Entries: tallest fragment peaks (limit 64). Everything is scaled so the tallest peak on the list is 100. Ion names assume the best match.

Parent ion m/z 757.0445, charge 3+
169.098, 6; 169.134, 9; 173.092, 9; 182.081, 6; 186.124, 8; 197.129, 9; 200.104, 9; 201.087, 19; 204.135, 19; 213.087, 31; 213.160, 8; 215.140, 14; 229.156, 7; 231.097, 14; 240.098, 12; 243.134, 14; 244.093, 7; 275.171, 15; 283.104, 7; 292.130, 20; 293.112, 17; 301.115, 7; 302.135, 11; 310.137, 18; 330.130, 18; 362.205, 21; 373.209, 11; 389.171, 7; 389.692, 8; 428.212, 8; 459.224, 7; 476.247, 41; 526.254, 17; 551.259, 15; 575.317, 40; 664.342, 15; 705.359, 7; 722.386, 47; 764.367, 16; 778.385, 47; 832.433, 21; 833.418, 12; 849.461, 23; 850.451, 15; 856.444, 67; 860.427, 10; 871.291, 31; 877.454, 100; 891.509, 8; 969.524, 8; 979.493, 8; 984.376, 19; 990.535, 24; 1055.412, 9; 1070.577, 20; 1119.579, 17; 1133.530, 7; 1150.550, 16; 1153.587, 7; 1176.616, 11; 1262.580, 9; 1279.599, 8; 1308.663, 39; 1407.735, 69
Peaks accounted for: none made
Matches: no reliable match
Observed mass: 2268.112 Da

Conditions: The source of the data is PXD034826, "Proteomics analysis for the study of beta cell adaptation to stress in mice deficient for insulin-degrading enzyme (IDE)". Source organism: Mus musculus. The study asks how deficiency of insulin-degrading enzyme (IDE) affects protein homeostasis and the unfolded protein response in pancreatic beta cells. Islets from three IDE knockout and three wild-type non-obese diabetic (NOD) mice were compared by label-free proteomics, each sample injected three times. Recorded for this sample: strain: NOD; material: pancreatic islets. Proteins were subjected to digestion with trypsin. These spectra were measured on timsTOF. Fragment m/z values are singly charged equivalents where a charge could be assigned, and as recorded otherwise.